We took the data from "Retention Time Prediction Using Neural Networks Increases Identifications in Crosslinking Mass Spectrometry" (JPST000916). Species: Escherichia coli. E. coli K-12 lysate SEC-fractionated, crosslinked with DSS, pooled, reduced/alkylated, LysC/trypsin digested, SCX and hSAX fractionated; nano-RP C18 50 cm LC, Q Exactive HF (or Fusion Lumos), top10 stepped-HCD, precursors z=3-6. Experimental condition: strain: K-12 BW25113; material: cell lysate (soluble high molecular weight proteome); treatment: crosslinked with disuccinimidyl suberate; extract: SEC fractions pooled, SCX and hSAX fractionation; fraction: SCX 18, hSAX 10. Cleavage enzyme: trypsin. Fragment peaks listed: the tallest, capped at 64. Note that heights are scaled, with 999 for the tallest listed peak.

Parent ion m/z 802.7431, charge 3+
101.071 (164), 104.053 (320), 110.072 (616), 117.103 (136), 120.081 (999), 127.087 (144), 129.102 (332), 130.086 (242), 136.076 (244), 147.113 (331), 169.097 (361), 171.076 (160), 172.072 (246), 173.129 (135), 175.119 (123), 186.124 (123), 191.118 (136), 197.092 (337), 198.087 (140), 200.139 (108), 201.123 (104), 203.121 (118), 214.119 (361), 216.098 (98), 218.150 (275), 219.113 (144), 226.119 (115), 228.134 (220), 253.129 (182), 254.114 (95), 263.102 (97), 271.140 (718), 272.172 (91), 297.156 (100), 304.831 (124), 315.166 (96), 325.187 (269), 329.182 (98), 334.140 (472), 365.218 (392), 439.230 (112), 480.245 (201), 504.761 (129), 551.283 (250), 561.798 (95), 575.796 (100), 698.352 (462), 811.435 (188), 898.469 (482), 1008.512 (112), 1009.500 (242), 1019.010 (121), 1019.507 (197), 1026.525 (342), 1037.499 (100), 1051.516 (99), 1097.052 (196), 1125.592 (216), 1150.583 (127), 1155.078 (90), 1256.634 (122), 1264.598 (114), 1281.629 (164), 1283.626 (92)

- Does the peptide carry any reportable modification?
  No, none.

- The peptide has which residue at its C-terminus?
  K (lysine).

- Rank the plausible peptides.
    VNGVSELHSNLMVQSLFADFAK (prob. 99%)

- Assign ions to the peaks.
  147.113 (y1), 218.150 (y2), 365.218 (y3), 480.245 (y4), 551.283 (y5), 698.352 (y6), 811.435 (y7), 898.469 (y8), 1026.525 (y9), 1125.592 (y10), 1256.634 (y11), 1019.010 (y18(2+)), 1097.052 (y20(2+)), 214.119 (b2), 271.140 (b3), 1037.499 (b10), 1150.583 (b11), 575.796 (b11(2+)), 1281.629 (b12), 129.102 (y1-H2O), 130.086 (y1-NH3), 200.139 (y2-H2O), 201.123 (y2-NH3), 1008.512 (y9-H2O), 1009.500 (y9-NH3), 504.761 (y9-H2O(2+)), 197.092 (b2-NH3), 253.129 (b3-H2O), 254.114 (b3-NH3), 439.230 (b5-H2O), 1264.598 (b12-NH3), 186.124 (a2), 172.072 (int. NG), 191.118 (int. FA-CO), 198.087 (int. QS-H2O), 216.098 (int. QS), 219.113 (int. FA), 228.134 (int. NL), 263.102 (int. DF), 297.156 (int. SNL-H2O), 315.166 (int. SNL), 329.182 (int. QSL), 334.140 (int. FAD), 101.071 (imm Q), 104.053 (imm M), 110.072 (imm H), 120.081 (imm F), 1019.507 (y18(2+) M+1)